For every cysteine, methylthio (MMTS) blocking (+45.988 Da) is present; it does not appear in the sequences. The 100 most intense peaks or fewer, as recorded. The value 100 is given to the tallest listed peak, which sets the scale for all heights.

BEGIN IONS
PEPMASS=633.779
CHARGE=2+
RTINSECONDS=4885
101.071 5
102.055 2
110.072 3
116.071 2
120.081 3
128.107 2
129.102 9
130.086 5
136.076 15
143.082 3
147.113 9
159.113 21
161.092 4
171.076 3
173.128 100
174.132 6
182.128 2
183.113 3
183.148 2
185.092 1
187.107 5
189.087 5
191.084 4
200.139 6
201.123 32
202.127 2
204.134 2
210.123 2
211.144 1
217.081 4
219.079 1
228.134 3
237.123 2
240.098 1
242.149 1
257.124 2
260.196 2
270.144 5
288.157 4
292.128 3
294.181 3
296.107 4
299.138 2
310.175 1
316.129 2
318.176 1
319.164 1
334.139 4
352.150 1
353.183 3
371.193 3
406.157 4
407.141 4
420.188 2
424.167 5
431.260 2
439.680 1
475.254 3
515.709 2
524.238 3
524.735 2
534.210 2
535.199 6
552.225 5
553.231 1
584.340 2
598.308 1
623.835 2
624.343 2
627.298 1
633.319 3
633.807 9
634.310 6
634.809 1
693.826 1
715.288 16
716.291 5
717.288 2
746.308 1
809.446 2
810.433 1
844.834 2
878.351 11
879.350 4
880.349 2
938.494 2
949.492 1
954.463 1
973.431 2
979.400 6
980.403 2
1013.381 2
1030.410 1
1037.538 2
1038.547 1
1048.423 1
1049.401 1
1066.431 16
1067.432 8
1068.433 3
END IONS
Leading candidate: SLSTYYQQCK (confidence 99%)
Mods: only the fixed ones
Share of listed intensity explained: 68%
Bonds covered: 8 of 9
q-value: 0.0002
Protein: Mitogen-activated protein kinase kinase kinase 7 (MAP3K7, O43318)
Taxon: Homo sapiens
Precursor neutral mass: 1265.543 Da
Order taken from the database: S1-L2
Matched peaks:
147.113,y1
296.107,y2
424.167,y3
552.225,y4
715.288,y5
878.351,y6
439.680,y6++
979.400,y7
1066.431,y8
201.123,b2
288.157,b3
129.102,y1-H2O
130.086,y1-NH3
406.157,y3-H2O
407.141,y3-NH3
535.199,y4-NH3
1048.423,y8-H2O
1049.401,y8-NH3
183.113,b2-H2O
270.144,b3-H2O
371.193,b4-H2O
173.128,a2
161.092,ST-CO internal
171.076,ST-H2O internal
189.087,ST internal
257.124,QQ internal
292.128,YQ internal
334.139,STY-H2O internal
352.150,STY internal
420.188,YQQ internal
101.071,imm. Q
136.076,imm. Y
174.132,a2 isotope
202.127,b2 isotope
553.231,y4 isotope
716.291,y5 isotope
717.288,y5 2nd isotope
879.350,y6 isotope
880.349,y6 2nd isotope
980.403,y7 isotope
1067.432,y8 isotope
1068.433,y8 2nd isotope

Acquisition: The sample is from Homo sapiens. The sample: strain: HEK293T; material: cells (anti-FLAG immunoprecipitate); time: 48 h after transfection. Proteins were digested with trypsin. Note that the data were acquired on Q Exactive with HCD fragmentation.